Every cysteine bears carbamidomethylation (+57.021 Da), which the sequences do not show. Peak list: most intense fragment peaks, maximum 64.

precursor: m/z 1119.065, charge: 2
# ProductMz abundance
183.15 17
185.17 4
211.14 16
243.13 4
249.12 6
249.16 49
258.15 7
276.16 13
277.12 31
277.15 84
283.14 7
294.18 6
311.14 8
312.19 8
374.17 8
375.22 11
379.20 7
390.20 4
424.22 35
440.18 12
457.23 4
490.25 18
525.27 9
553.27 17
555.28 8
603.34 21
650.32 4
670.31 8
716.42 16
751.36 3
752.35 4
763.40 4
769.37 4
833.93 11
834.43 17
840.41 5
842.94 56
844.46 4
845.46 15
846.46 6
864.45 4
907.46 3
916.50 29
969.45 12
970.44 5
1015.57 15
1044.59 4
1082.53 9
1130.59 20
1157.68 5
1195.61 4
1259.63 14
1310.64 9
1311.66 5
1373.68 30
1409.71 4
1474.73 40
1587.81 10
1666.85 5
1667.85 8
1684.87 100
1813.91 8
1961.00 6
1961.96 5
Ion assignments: 1684.87 y15, 277.15 b2, 842.94 y15(2+), 249.16 a2, 1474.73 y13, 424.22 b3, 277.12 internal FE, 1373.68 y12, 916.50 y8, 603.34 y5, 1130.59 y10, 490.25 y4, 183.15 internal PL-28, 553.27 b4, 834.43 y15-17(2+), 716.42 y6, 211.14 internal PL, 1015.57 y9, 845.46 y7, 1259.63 y11, 276.16 y2, 440.18 internal YFE, 833.93 y15-18(2+), 375.22 y3, 1587.81 y14, 525.27 a4, 555.28 internal PLTNE, 1667.85 y15-17, 374.17 internal FEP, 670.31 internal PLTNED, 312.19 internal PLT, 311.14 internal YF, 1813.91 y16, 258.15 y2-18, 283.14 internal YF-28, 249.12 internal FE-28, 294.18 internal PLT-18, 1961.96 b17, 1666.85 y15-18, 243.13 internal EI, 650.32 b5, 763.40 b6, 864.45 b7, 457.23 internal LDVE, 907.46 y16(2+)
Best match: LYFEPLTNEDVAEILDVEK (near certain, 99%)
Molecular formula: C102H157N21O35; Monoisotopic mass: 2236.1151 Da; Intensity explained: 89%; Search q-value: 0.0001; Order taken from the database: L1-Y2, E18-K19

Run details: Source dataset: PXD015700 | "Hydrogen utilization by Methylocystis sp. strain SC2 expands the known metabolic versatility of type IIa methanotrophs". Organism(s): Methylocystis hydrogenophila. Sample details: strain: SC2; material: cells. Protein digestion was performed with trypsin. Recorded on Q Exactive.